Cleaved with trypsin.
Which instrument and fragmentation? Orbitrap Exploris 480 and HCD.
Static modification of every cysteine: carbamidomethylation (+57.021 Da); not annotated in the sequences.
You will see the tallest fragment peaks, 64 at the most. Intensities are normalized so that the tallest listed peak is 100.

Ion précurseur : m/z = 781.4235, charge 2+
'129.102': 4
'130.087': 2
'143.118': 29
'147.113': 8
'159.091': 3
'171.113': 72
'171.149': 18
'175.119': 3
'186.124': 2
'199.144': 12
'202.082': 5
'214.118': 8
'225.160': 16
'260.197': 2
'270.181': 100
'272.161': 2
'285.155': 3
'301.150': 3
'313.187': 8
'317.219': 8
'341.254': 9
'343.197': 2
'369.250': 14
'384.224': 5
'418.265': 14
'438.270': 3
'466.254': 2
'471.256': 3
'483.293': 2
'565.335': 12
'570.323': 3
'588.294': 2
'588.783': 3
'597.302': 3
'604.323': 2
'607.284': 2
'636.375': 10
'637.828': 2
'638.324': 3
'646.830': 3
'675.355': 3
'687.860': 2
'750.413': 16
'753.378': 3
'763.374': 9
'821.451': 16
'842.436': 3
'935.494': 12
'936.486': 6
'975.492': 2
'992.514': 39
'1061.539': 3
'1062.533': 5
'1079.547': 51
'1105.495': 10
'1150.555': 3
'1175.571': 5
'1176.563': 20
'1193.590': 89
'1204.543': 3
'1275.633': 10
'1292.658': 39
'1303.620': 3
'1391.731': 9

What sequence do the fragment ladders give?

The neutral mass of the precursor (m/z 781.4235, 2+) is 1560.832 Da.

y series from the C-terminal end, starting value H2O + H+ (19.018):
y1 147.113: +128.095 = K
y2 260.197: +113.084 = L/I
y3 317.219: +57.022 = G
y4 418.265: +101.046 = T
y5 565.335: +147.070 = F
y6 636.375: +71.040 = A
y7 750.413: +114.038 = N
y8 821.451: +71.038 = A
y9 935.494: +114.043 = N
y10 992.514: +57.020 = G
y11 1079.547: +87.033 = S
y12 1193.590: +114.043 = N
y13 1292.658: +99.068 = V
y14 1391.731: +99.073 = V
The last y ion falls 170.11 short of MH+, which corresponds to a gap consistent with A + V, or G + L/I

b ladder, read from the N-terminal end, beginning with a proton (1.007):
b2 171.113: +170.106 = a gap consistent with A + V, or G + L/I
b3 270.181: +99.068 = V
b4 369.250: +99.069 = V
b5 483.293: +114.043 = N
b6 570.323: +87.030 = S

Together the steps give (170.106 Da)VVNSGNANAFTGLK, with each open stretch written as its mass. Each L may be isoleucine.

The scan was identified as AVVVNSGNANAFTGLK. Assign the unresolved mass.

170.106 Da is AV, whose residues add up to 170.106.
Total: 1560.826 Da calculated, 1560.832 Da from the precursor.

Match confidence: very strong
Fragment assignments:
* 129.102 = y1-H2O
* 130.087 = y1-NH3
* 143.118 = a2
* 147.113 = y1
* 171.113 = b2
* 171.149 = int. VV-CO
* 186.124 = int. VN-CO
* 199.144 = int. VV
* 202.082 = int. NS
* 214.118 = int. VN
* 260.197 = y2
* 270.181 = b3
* 272.161 = int. TGL
* 301.150 = int. VNS
* 313.187 = int. VVN
* 317.219 = y3
* 341.254 = a4
* 369.250 = b4
* 418.265 = y4
* 483.293 = b5
* 565.335 = y5
* 570.323 = b6
* 588.294 = y12-H2O++
* 588.783 = y12-NH3++
* 597.302 = y12++
* 636.375 = y6
* 637.828 = y13-H2O++
* 638.324 = y13-NH3++
* 646.830 = y13++
* 687.860 = y14-NH3++
* 750.413 = y7
* 821.451 = y8
* 935.494 = y9
* 975.492 = y10-NH3
* 992.514 = y10
* 1061.539 = y11-H2O
* 1079.547 = y11
* 1175.571 = y12-H2O
* 1176.563 = y12-NH3
* 1193.590 = y12
* 1275.633 = y13-NH3
* 1292.658 = y13
* 1391.731 = y14